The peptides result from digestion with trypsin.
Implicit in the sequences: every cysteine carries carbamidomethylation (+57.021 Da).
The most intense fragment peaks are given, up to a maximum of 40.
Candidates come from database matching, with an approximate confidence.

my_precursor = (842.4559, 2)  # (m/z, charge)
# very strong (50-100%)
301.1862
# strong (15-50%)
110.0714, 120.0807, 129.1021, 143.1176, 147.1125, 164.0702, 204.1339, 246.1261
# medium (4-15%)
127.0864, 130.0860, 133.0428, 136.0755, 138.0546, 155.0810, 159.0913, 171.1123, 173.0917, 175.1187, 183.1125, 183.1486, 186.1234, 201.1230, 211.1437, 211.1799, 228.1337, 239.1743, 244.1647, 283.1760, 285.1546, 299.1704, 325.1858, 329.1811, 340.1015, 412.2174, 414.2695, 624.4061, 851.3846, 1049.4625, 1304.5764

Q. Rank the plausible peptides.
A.
* AVGGLTCSISNPLLPGK: 99%

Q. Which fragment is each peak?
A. [(127.0864, "int(PG-28)"), (129.1021, "y1-18"), (130.0860, "y1-17"), (133.0428, "imm C(cam)"), (143.1176, "a2"), (147.1125, "y1"), (155.0810, "int(PG)"), (171.1123, "b2"), (183.1125, "int(SI-18)"), (183.1486, "int(PL-28)"), (186.1234, "y2-18"), (201.1230, "int(SI)"), (204.1339, "y2"), (211.1437, "int(PL)"), (228.1337, "b3"), (283.1760, "y3-18"), (285.1546, "b4"), (301.1862, "y3"), (325.1858, "int(NPL)"), (329.1811, "int(GGLT)"), (412.2174, "int(ISNP)"), (414.2695, "y4"), (624.4061, "y6")]

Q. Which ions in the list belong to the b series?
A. b2, b3 and b4.